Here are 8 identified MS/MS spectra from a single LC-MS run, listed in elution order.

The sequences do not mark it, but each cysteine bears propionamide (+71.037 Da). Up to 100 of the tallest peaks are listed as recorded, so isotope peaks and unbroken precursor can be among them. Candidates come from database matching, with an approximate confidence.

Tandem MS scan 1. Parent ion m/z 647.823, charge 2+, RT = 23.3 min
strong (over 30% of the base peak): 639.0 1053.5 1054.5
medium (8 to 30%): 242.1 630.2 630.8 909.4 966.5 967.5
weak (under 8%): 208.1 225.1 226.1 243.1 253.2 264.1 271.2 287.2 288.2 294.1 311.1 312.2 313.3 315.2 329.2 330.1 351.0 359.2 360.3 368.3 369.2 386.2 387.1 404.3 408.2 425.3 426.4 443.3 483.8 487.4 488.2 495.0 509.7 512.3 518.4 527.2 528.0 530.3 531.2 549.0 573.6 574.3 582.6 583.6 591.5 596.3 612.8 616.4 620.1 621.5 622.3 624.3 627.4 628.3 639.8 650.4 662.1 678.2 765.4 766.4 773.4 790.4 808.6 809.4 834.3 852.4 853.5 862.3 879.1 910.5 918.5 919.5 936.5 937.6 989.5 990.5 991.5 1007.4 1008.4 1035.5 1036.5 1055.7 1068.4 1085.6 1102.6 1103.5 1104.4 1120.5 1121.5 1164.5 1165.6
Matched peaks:
* 288.2 = y2
* 359.2 = y3
* 487.4 = y4
* 765.4 = y6
* 852.4 = y7
* 909.4 = y8
* 966.5 = y9
* 1053.5 = y10
* 527.2 = y10^2+
* 591.5 = y11^2+
* 242.1 = b2
* 329.2 = b3
* 1120.5 = b11
* 1035.5 = y10-H2O
* 518.4 = y10-H2O^2+
* 225.1 = b2-NH3
* 1102.6 = b11-H2O
* 639.0 = p-H2O^2+
* 360.3 = y3 isotope
* 488.2 = y4 isotope
* 766.4 = y6 isotope
* 853.5 = y7 isotope
* 910.5 = y8 isotope
* 967.5 = y9 isotope
* 1054.5 = y10 isotope
* 1121.5 = b11 isotope
Interpretation: LQSGGSDYQAIR
Estimated probability: 99%
Calculated mass: 1293.6313 Da
Order not shown by the fragments: D7-Y8

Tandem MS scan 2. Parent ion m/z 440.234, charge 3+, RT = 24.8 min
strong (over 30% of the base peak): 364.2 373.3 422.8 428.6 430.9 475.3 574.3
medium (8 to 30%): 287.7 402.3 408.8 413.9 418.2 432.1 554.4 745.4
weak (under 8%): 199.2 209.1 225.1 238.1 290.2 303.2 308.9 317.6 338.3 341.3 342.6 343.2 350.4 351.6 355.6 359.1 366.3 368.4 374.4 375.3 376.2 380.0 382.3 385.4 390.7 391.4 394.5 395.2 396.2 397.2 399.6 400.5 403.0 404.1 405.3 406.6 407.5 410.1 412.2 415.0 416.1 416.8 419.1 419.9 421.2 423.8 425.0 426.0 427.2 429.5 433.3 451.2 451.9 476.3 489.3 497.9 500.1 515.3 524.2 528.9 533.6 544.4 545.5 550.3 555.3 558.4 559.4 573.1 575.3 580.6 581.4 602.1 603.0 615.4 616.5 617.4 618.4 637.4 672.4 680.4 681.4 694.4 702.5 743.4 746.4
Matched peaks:
* 418.2 = y3
* 475.3 = y4
* 574.3 = y5
* 287.7 = y5^2+
* 433.3 = b3
* 617.4 = b5
* 745.4 = b6
* 373.3 = b6^2+
* 422.8 = b7^2+
* 515.3 = b9^2+
* 364.2 = b6-H2O^2+
* 413.9 = b7-H2O^2+
* 405.3 = a3
* 419.1 = y3 isotope
* 476.3 = y4 isotope
* 575.3 = y5 isotope
* 618.4 = b5 isotope
* 746.4 = b6 isotope
Interpretation: YRIPSQVGQDR
Estimated probability: 99%
Calculated mass: 1317.6789 Da
Order not shown by the fragments: Y1-I3, P4-S5, D10-R11

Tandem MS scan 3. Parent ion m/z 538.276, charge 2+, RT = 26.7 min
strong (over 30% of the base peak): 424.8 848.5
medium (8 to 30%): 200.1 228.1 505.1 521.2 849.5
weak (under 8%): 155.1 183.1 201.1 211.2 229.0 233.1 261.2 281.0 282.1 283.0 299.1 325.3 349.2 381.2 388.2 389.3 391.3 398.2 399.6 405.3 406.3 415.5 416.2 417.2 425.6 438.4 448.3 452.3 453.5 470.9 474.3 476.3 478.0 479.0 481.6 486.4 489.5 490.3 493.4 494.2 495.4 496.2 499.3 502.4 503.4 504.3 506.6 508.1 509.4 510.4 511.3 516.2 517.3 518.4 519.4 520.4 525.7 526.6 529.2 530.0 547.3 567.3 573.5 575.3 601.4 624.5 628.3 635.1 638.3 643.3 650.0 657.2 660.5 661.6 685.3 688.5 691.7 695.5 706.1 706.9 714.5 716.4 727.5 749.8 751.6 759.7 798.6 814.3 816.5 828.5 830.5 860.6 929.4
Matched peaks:
* 638.3 = y6
* 848.5 = y8
* 424.8 = y8^2+
* 228.1 = b2
* 200.1 = a2
* 529.2 = p-H2O^2+
* 849.5 = y8 isotope
Interpretation: NIPLADASM[Oxidation]K
Estimated probability: 90%
Calculated mass: 1074.5379 Da
Order not shown by the fragments: N1-I2, P3-L4, A5-K10

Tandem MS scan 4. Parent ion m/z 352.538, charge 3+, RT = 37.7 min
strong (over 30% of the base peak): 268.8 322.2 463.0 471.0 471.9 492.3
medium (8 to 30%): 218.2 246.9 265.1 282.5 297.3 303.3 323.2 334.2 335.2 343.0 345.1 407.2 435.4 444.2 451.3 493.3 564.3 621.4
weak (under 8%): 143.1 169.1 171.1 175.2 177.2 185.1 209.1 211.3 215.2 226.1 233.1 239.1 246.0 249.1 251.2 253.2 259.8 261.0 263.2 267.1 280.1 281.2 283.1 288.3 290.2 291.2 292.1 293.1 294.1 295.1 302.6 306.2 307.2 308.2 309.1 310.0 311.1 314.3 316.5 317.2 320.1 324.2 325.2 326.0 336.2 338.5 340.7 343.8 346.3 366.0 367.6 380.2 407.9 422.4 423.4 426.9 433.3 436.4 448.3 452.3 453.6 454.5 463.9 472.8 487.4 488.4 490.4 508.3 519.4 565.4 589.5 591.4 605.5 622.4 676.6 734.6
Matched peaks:
* 322.2 = y2
* 435.4 = y3
* 218.2 = y3^2+
* 492.3 = y4
* 246.9 = y4^2+
* 605.5 = y5
* 303.3 = y5^2+
* 407.2 = y7^2+
* 471.9 = y8^2+
* 380.2 = b3
* 451.3 = b4
* 564.3 = b5
* 621.4 = b6
* 463.0 = y8-H2O^2+
* 215.2 = a2
* 436.4 = y3 isotope
* 452.3 = b4 isotope
* 493.3 = y4 isotope
* 565.4 = b5 isotope
* 622.4 = b6 isotope
Interpretation: IEHALGIFR
Estimated probability: 99%
Calculated mass: 1054.5924 Da
Order not shown by the fragments: F8-R9

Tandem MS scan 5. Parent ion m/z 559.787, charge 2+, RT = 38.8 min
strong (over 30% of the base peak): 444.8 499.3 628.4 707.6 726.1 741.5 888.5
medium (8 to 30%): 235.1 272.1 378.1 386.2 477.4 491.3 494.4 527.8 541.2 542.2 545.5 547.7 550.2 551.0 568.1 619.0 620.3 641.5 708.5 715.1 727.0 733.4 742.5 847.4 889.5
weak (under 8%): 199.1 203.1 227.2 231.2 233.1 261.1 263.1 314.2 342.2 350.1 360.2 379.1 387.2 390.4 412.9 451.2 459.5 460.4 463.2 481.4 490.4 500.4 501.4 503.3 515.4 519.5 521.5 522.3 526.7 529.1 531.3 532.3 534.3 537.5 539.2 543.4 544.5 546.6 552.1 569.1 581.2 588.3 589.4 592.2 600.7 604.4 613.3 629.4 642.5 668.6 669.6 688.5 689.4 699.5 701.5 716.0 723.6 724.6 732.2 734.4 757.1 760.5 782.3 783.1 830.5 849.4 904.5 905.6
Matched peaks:
* 272.1 = y2
* 386.2 = y3
* 499.3 = y4
* 628.4 = y5
* 741.5 = y6
* 888.5 = y7
* 444.8 = y7^2+
* 494.4 = y8^2+
* 231.2 = b2
* 378.1 = b3
* 491.3 = b4
* 620.3 = b5
* 733.4 = b6
* 847.4 = b7
* 360.2 = b3-H2O
* 830.5 = b7-NH3
* 551.0 = p-H2O^2+
* 379.1 = b3 isotope
* 387.2 = y3 isotope
* 500.4 = y4 isotope
* 629.4 = y5 isotope
* 734.4 = b6 isotope
* 742.5 = y6 isotope
* 889.5 = y7 isotope
Interpretation: MVM[Oxidation]IEINPR
Estimated probability: 99%
Calculated mass: 1117.5624 Da
Order not shown by the fragments: P8-R9

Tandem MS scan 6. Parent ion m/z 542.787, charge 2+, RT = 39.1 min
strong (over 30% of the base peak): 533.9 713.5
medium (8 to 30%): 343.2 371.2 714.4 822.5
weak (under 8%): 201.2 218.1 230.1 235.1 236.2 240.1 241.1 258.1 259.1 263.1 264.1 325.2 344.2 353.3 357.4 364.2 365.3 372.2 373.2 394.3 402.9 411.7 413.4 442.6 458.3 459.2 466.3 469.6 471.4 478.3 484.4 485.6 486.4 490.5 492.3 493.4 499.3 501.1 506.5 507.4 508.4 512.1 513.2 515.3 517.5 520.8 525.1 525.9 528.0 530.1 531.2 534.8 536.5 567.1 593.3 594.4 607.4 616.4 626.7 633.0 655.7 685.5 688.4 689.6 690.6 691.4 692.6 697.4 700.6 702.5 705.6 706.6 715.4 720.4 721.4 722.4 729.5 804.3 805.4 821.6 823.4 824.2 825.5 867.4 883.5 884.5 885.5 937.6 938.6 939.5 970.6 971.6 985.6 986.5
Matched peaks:
* 721.4 = y6
* 822.5 = y7
* 263.1 = b2
* 402.9 = y7-H2O^2+
* 235.1 = a2
* 533.9 = p-H2O^2+
* 722.4 = y6 isotope
* 823.4 = y7 isotope
Interpretation: VYTQDLFAK
Estimated probability: 99%
Calculated mass: 1083.5601 Da
Order not shown by the fragments: V1-Y2, Q4-K9

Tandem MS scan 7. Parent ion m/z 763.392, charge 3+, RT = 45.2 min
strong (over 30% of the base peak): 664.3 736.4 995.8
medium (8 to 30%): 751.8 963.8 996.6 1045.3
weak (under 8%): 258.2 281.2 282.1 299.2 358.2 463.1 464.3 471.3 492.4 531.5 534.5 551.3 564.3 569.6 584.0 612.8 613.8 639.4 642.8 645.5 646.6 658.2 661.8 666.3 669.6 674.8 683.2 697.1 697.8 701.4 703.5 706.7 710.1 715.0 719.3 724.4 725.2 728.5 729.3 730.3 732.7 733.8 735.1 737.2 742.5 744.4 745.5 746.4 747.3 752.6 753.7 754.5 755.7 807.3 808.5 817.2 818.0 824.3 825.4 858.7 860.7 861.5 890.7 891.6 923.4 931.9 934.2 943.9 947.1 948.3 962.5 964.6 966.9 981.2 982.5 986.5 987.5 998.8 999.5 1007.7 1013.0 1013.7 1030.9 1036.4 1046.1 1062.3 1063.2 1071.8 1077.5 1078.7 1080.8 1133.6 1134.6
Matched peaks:
* 551.3 = y4
* 824.3 = y7
* 923.4 = y8
* 645.5 = y11^2+
* 710.1 = y12^2+
* 817.2 = y14^2+
* 890.7 = y15^2+
* 947.1 = y16^2+
* 995.8 = y17^2+
* 664.3 = y17^3+
* 1045.3 = y18^2+
* 299.2 = b3
* 999.5 = b9
* 281.2 = b3-H2O
* 751.8 = y13-H2O^2+ or y13-NH3^2+
* 825.4 = y7 isotope
Interpretation: QAVPLM[Oxidation]ITERPLVGTDM[Oxidation]EQK
Estimated probability: 99%
Calculated mass: 2287.1552 Da
Order not shown by the fragments: Q1-A2, I7-T8, R10-L12, G14-D16, M17-K20

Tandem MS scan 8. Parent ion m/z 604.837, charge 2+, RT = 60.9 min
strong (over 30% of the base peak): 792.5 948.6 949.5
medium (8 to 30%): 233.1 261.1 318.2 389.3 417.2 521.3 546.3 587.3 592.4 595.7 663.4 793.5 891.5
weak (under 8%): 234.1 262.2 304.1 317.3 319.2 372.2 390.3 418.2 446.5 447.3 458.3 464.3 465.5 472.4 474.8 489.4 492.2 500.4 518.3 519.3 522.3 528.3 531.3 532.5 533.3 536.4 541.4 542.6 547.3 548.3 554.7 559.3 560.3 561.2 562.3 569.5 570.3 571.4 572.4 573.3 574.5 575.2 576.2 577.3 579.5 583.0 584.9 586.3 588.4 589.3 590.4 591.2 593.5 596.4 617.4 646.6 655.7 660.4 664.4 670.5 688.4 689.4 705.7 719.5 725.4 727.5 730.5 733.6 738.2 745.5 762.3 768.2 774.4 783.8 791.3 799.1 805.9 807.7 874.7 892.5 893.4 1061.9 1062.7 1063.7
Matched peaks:
* 317.3 = y3
* 464.3 = y4
* 521.3 = y5
* 592.4 = y6
* 663.4 = y7
* 792.5 = y8
* 891.5 = y9
* 948.6 = y10
* 474.8 = y10^2+
* 531.3 = y11^2+
* 261.1 = b2
* 318.2 = b3
* 417.2 = b4
* 546.3 = b5
* 617.4 = b6
* 688.4 = b7
* 745.5 = b8
* 892.5 = b9
* 1062.7 = b11
* 233.1 = a2
* 389.3 = a4
* 518.3 = a5
* 589.3 = a6
* 595.7 = p-H2O^2+
* 418.2 = b4 isotope
* 465.5 = y4 isotope
* 522.3 = y5 isotope
* 547.3 = b5 isotope
* 593.5 = y6 isotope
* 664.4 = y7 isotope
* 689.4 = b7 isotope
* 793.5 = y8 isotope
* 893.4 = b9 isotope
* 1063.7 = b11 isotope
Interpretation: FLGVEAAGFGLK
Estimated probability: 99%
Calculated mass: 1207.6601 Da
Order not shown by the fragments: G10-L11

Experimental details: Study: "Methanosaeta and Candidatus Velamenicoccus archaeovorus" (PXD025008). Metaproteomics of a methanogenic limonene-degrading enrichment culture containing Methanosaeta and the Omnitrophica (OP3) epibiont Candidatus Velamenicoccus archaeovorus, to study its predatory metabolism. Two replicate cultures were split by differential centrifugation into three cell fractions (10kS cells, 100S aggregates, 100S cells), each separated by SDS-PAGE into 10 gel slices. Differential ultracentrifugation (10 000 S and 100 S), protein extraction, SDS-PAGE with 10 slices per lane, in-gel trypsin digestion, C18 ZipTip cleanup, Easy-nLC II nano-HPLC with LTQ Orbitrap Velos MS/MS. The sample: run type: fraction series; organism: Methanosaeta and Candidatus Velamenicoccus archaeovorus (enrichment culture); material: cells; medium: methanogenic medium with limonene as carbon source; extract: 10 000 S pellet (10kS cells); fraction: gel slice 02. Digestion enzyme: trypsin. The instrument in this experiment was LTQ Orbitrap Velos; ions were fragmented by CID. The fragment scans are low resolution (about ±0.5 m/z).